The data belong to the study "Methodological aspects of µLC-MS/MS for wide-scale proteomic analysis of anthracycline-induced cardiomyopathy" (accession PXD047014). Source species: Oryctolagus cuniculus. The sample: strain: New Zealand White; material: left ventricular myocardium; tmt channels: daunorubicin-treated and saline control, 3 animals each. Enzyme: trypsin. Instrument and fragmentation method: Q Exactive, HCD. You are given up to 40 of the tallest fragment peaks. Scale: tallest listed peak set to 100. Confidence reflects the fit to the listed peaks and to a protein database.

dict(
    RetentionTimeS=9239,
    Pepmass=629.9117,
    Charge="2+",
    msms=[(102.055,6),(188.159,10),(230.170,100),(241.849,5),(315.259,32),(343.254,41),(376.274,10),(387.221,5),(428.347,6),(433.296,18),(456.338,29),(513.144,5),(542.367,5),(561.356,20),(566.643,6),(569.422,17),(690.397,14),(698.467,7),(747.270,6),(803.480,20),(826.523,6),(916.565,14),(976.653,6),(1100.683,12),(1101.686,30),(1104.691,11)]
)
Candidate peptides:
1. [TMT6plex]-LIIEQGK[TMT6plex] - 40%
2. [TMT6plex]-LIEIQGK[TMT6plex] - 30%
The peaks leave doubt about the order of one residue pair.
Ion assignments under the best match: 376.27 is y1; 433.30 is y2; 561.36 is y3; 690.40 is y4; 803.48 is y5; 916.57 is y6; 343.25 is b1; 456.34 is b2; 569.42 is b3; 698.47 is b4; 826.52 is b5; 315.26 is a1; 428.35 is a2; 102.06 is imm E; 230.17 is intact tag